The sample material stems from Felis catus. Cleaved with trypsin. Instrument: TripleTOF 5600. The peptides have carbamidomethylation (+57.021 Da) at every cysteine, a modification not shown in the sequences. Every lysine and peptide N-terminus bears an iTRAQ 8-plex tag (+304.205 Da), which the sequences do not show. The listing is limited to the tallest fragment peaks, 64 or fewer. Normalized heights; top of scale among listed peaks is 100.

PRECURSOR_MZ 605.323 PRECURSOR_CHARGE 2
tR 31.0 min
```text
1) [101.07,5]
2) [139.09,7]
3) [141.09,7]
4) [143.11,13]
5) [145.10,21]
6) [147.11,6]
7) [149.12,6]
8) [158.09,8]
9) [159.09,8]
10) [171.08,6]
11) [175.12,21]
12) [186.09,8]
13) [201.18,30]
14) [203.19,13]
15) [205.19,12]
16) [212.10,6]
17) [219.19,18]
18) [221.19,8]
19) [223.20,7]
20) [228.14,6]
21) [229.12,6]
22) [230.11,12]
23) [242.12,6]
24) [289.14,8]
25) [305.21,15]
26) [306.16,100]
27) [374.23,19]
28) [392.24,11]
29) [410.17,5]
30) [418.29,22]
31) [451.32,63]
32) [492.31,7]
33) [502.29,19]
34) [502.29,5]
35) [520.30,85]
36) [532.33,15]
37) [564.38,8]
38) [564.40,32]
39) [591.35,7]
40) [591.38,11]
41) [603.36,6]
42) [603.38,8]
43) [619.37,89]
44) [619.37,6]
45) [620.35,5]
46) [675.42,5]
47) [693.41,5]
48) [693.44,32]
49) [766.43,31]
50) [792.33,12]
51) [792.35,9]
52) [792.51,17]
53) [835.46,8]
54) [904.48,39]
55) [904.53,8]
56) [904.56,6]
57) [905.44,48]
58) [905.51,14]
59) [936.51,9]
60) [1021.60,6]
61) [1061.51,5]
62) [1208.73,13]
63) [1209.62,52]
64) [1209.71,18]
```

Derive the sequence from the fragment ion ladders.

The precursor ion (m/z 605.323, charge 2+) has a neutral mass of 1208.631 Da.

y series from the C-terminal end, starting value H2O + H+ (19.018):
y1 175.12: +156.10 = R
y2 306.16: +131.04 = M
y? 792.35: +486.19 = an unread stretch
Gap from the last y ion to MH+: 417.29 = L/I with the terminal +304.21

b series, N-terminal end first, starting from the mass of a proton (1.007):
b1 418.29: +417.28 = L/I with the terminal +304.21
b2 532.33: +114.04 = N
b3 603.38: +71.05 = A
b5 904.48: +301.10 = a gap (could be D + W, in either order)
Step from the last b ion to MH+ less water: 287.15 = a gap (could be M + R, in either order)

The steps fix LNA[gap 301.10]MR, where a mass stands for residues that they leave open. L = Leu or Ile.

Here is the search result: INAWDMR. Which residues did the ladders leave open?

- WD: calculated 301.106, observed 301.10
Its calculated mass is 1208.628 Da, and the precursor gives 1208.631.

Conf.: 90%
Peak labels: y1-NH3 = 158.09; immonium W = 159.09; y1 = 175.12; y2-NH3 = 289.14; cleaved tag = 305.21; y2 = 306.16; b1 = 418.29; b2 = 532.33; b3 = 603.38; y6 = 792.35; b5 = 904.48